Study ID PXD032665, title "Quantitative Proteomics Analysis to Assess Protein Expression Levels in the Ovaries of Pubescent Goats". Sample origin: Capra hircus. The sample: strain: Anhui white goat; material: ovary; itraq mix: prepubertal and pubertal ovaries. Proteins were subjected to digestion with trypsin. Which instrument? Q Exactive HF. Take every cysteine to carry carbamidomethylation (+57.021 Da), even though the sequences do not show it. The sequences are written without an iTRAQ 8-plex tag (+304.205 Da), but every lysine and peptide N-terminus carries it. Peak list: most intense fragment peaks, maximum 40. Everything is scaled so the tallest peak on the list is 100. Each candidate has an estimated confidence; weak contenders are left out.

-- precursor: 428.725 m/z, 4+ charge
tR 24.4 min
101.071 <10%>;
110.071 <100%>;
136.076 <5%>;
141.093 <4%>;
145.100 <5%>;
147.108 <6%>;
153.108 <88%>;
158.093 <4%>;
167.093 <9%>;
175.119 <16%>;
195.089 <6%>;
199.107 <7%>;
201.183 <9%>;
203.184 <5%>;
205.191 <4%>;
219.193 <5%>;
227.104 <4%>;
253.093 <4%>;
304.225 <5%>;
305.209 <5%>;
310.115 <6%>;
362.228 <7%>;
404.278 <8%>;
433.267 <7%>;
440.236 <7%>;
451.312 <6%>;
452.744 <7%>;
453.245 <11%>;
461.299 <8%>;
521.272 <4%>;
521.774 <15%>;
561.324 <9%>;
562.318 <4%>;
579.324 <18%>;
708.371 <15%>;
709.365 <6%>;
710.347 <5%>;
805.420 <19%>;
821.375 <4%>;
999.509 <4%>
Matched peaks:
175.119 → y1 +R
579.324 → y4 +YQI
708.371 → y5 +E
805.420 → y6 +P
999.509 → y8 +GH
404.278 → b1 +V
461.299 → b2 +G
158.093 → y1-17
167.093 → int GH-28
195.089 → int GH
199.107 → int PE-28
227.104 → int PE
253.093 → int HD
310.115 → int GHD
101.071 → immonium Q
110.071 → immonium H
136.076 → immonium Y
Match: VGHDGHPEYQIR
Estimated probability: 99%
Mods: only the fixed ones
Theoretical neutral mass: 1710.8745 Da
Explained intensity: 51%
Bonds covered: 7 of 11
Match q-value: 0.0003